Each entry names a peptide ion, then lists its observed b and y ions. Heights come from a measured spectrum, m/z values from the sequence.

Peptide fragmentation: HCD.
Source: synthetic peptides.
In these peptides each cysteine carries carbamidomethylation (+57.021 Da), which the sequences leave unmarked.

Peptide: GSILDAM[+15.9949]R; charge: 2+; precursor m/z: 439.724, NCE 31
145.061 6 b(2)
175.119 11 y(1)
258.145 13 b(3)
311.155 2 y(5)²⁺
322.154 3 y(2)
367.697 1 y(6)²⁺
371.229 1 b(4)
393.191 39 y(3)
508.218 93 y(4)
621.302 100 y(5)
734.387 8 y(6)

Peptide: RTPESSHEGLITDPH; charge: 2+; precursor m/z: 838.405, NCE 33
156.077 30 y(1)
253.130 100 y(2)
368.156 3 y(3)
398.191 1 b(7)²⁺
462.712 3 b(8)²⁺
469.204 6 y(4)
484.251 4 b(4)
491.223 13 b(9)²⁺
547.765 13 b(10)²⁺
582.288 3 y(5)
604.307 3 b(11)²⁺
658.315 3 b(6)
712.344 18 b(13)²⁺
752.394 2 y(7)
760.871 2 b(14)²⁺
795.374 3 b(7)
924.417 6 b(8)
981.438 1 b(9)
1094.522 4 b(10)
1207.607 6 b(11)
1308.654 3 b(12)
1423.681 58 b(13)

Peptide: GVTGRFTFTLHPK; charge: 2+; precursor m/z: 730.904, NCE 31
147.113 12 y(1)
157.097 1 b(2)
244.166 100 y(2)
360.195 2 b(7)²⁺
381.224 10 y(3)
471.267 2 b(5)
484.253 3 b(9)²⁺
494.309 2 y(4)
609.325 24 b(11)²⁺
657.851 3 b(12)²⁺
719.383 2 b(7)
742.425 2 y(6)
843.472 1 y(7)
866.452 2 b(8)
967.500 10 b(9)
990.541 3 y(8)
1080.584 49 b(10)
1217.643 65 b(11)

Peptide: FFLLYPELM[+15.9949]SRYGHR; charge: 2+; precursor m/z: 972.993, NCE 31
175.119 100 y(1)
295.144 89 b(2)
408.228 96 b(3)
518.261 18 y(8)²⁺
521.312 28 b(4)
684.376 18 b(5)
1261.611 28 y(10)
1413.724 13 b(11)
1770.867 19 b(14)

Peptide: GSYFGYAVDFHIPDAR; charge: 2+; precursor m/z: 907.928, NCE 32
145.061 1 b(2)
175.119 11 y(1)
246.156 100 y(2)
308.124 9 b(3)
361.183 2 y(3)
455.193 2 b(4)
458.236 68 y(4)
485.741 1 y(8)²⁺
512.214 3 b(5)
535.275 2 y(9)²⁺
570.793 3 y(10)²⁺
571.320 17 y(5)
652.325 3 y(11)²⁺
675.277 2 b(6)
680.836 5 y(12)²⁺
708.379 14 y(6)
746.314 2 b(7)
754.370 5 y(13)²⁺
835.902 1 y(14)²⁺
845.383 2 b(8)
855.447 27 y(7)
960.410 1 b(9)
970.474 28 y(8)
1069.542 21 y(9)
1107.478 1 b(10)
1140.580 26 y(10)
1244.537 11 b(11)
1303.643 8 y(11)
1357.621 7 b(12)
1360.664 23 y(12)
1507.733 4 y(13)
1569.701 2 b(14)

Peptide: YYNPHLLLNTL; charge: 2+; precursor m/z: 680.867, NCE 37
132.102 65 y(1)
233.150 97 y(2)
327.134 49 b(2)
441.177 28 b(3)
538.230 12 b(4)
675.289 62 b(5)
788.373 99 b(6)
823.504 15 y(7)
901.457 100 b(7)
920.556 19 y(8)
1014.541 45 b(8)
1128.584 13 b(9)

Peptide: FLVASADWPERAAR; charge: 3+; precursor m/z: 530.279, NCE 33
175.119 7 y(1)
237.151 1 y(4)²⁺
246.156 1 y(2)
261.160 31 b(2)
301.672 1 y(5)²⁺
317.193 2 y(3)
350.198 3 y(6)²⁺
360.228 3 b(3)
431.265 1 b(4)
443.238 74 y(7)²⁺
473.294 2 y(4)
500.752 3 y(8)²⁺
536.270 4 y(9)²⁺
579.786 27 y(10)²⁺
615.305 64 y(11)²⁺
664.839 100 y(12)²⁺
699.390 2 y(6)
704.361 1 b(7)
721.381 10 y(13)²⁺
885.469 1 y(7)
1000.496 1 y(8)
1071.533 1 y(9)
1158.565 1 y(10)

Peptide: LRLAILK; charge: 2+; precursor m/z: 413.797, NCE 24
147.113 59 y(1)
227.660 1 b(4)²⁺
260.197 26 y(2)
270.192 2 b(2)
284.202 2 b(5)²⁺
340.745 1 b(6)²⁺
357.255 1 y(6)²⁺
373.281 2 y(3)
383.277 1 b(3)
444.318 1 y(4)
454.314 14 b(4)
557.402 3 y(5)
567.398 90 b(5)
680.482 100 b(6)
713.503 1 y(6)

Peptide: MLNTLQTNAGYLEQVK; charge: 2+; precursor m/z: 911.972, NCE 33
147.113 17 y(1)
245.132 62 b(2)
246.181 22 y(2)
359.175 47 b(3)
374.240 30 y(3)
460.222 58 b(4)
503.282 47 y(4)
511.269 3 y(9)²⁺
573.307 13 b(5)
616.366 47 y(5)
701.365 5 b(6)
779.430 17 y(6)
802.413 3 b(7)
836.451 65 y(7)
907.488 41 y(8)
916.456 1 b(8)
1021.531 51 y(9)
1044.514 1 b(10)
1122.579 100 y(10)
1250.638 70 y(11)
1363.722 32 y(12)
1464.769 17 y(13)
1578.812 9 y(14)

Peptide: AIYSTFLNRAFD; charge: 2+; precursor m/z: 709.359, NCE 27
134.045 4 y(1)
185.128 90 b(2)
281.113 47 y(2)
348.192 42 b(3)
352.150 8 y(3)
435.224 14 b(4)
441.727 5 y(7)²⁺
492.251 7 y(8)²⁺
508.251 17 y(4)
533.788 28 b(9)²⁺
536.271 4 b(5)
569.306 8 b(10)²⁺
617.299 25 y(10)²⁺
622.294 67 y(5)
642.840 2 b(11)²⁺
673.841 2 y(11)²⁺
683.340 8 b(6)
735.378 80 y(6)
796.424 2 b(7)
882.447 96 y(7)
910.467 1 b(8)
983.495 68 y(8)
1066.568 14 b(9)
1070.526 100 y(9)
1137.605 39 b(10)
1233.590 82 y(10)
1284.674 1 b(11)